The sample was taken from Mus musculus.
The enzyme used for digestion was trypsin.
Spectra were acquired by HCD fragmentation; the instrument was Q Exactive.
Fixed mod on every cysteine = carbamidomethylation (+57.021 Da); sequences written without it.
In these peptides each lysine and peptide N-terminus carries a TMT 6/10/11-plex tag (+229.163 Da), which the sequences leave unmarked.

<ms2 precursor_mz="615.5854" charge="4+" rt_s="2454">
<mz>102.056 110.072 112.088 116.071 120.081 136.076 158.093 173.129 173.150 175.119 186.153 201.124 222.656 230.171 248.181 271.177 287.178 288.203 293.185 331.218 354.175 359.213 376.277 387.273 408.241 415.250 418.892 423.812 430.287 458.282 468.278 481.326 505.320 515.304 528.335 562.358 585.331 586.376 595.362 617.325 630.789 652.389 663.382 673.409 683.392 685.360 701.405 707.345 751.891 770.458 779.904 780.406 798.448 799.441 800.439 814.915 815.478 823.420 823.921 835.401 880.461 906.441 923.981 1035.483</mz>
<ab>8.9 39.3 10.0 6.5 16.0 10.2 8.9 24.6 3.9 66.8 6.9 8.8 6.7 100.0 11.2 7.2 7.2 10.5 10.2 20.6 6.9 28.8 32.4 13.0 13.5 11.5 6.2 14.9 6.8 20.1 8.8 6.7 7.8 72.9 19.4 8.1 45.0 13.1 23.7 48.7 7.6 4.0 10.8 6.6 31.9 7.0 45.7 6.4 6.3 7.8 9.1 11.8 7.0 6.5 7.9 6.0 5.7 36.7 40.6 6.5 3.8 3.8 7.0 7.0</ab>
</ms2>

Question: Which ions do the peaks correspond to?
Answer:
y1 +R 175.119
y2 +L 288.203
y3 +V 387.273
y5 +FE 663.382
y6 +H 800.439
y13 2+ 779.904
y14 2+ +S 823.420
b1 +E 359.213
b2 +V 458.282
b3 +G 515.304
b5 +VS 701.405
y1-NH3 158.093
y2-NH3 271.177
b5-H2O 683.392
a1 331.218
a2 430.287
a5 673.409
internal-SI-CO 173.129
internal-SI 201.124
imm E 102.056
imm H 110.072
imm R-NH3 112.088
imm F 120.081
cleaved tag 230.171
y13 2+ isotope 780.406
y14 2+ isotope 823.921

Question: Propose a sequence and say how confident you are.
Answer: EVGVSISGSTVREEHFEVLR
Assignment confidence: secure

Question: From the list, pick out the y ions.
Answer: y1, y2, y3, y5, y6, y13 and y14.

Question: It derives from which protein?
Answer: Titin (Ttn, A2ASS6), residues 904 to 923.